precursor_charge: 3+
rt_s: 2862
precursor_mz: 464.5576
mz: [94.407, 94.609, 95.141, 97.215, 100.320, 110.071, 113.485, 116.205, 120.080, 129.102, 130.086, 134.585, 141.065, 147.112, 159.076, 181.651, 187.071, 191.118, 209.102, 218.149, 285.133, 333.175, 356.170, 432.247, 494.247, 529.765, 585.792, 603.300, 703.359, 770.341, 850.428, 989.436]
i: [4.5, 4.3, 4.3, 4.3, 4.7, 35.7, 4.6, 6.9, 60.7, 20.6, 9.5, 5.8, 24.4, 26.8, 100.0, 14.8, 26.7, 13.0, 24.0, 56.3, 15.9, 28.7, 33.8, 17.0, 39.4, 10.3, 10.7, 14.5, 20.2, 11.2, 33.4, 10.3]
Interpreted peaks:
147.112 → y1
218.149 → y2
333.175 → y3
432.247 → y4
703.359 → y7
850.428 → y8
494.247 → y9++
529.765 → y10++
603.300 → y11++
187.071 → b2
129.102 → y1-H2O
130.086 → y1-NH3
159.076 → a2
209.102 → internal AH
285.133 → internal HF
356.170 → internal FAH
110.071 → immonium H
120.080 → immonium F
Best match: DAFAHFGDVVDAK (prob. 0.99)
Molecular formula: C63H90N16O20
Monoisotopic mass: 1390.6517 Da
Precursor error: -0.5 ppm
Explained intensity: 82%
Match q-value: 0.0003
Neutral mass: 1390.651 Da
Residues whose order the peaks leave open: D1-A2, G7-V9

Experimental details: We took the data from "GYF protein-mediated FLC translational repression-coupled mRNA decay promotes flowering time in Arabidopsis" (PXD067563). The sample under study is from Arabidopsis thaliana. Conditions of this sample: material: seedlings; time: 1 week old; genotype: wild type; treatment: GFP-Trap pull-down; extract: GFP-Trap immunoprecipitate, on-bead digest. The protein sample was treated with trypsin for digestion. MS instrument: Orbitrap Eclipse | fragmentation: HCD.